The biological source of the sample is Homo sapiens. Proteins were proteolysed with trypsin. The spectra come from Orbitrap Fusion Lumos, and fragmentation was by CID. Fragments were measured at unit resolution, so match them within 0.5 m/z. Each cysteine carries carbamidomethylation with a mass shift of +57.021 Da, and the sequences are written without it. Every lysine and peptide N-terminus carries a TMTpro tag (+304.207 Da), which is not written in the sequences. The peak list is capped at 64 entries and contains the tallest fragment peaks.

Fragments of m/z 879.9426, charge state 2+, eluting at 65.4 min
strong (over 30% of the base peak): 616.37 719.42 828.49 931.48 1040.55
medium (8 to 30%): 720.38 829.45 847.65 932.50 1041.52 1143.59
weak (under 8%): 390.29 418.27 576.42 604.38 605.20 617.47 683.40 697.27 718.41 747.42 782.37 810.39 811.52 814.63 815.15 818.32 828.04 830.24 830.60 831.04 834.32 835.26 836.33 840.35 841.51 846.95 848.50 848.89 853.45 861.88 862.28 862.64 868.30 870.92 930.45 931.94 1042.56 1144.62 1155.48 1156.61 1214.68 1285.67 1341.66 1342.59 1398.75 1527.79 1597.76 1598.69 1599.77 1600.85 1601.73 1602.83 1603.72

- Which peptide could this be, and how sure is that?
  LGEDPDPDAAIEGR (prob. 99%)

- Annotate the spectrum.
  418.27 = b1, 604.38 = b3, 605.20 = b3 isotope, 616.37 = y6, 617.47 = y6 isotope, 719.42 = b4, 720.38 = b4 isotope, 828.49 = y8, 829.45 = y8 isotope, 931.48 = b6, 1040.55 = y10, 1041.52 = y10 isotope, 1143.59 = b8, 1144.62 = b8 isotope, 1155.48 = y11, 1156.61 = y11 isotope, 1285.67 = b10, 1341.66 = y13, 1342.59 = y13 isotope, 1398.75 = b11, 1527.79 = b12

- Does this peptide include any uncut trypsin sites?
  No.

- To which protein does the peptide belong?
  Prothrombin (F2, P00735, Bos taurus), residues 304 to 317.

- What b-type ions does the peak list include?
  b1, b3, b4, b6, b8, b10, b11 and b12.

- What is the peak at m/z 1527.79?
  The peak at m/z 1527.79 belongs to b12, i.e. the first 12 residues (LGEDPDPDAAIE), charge 1+.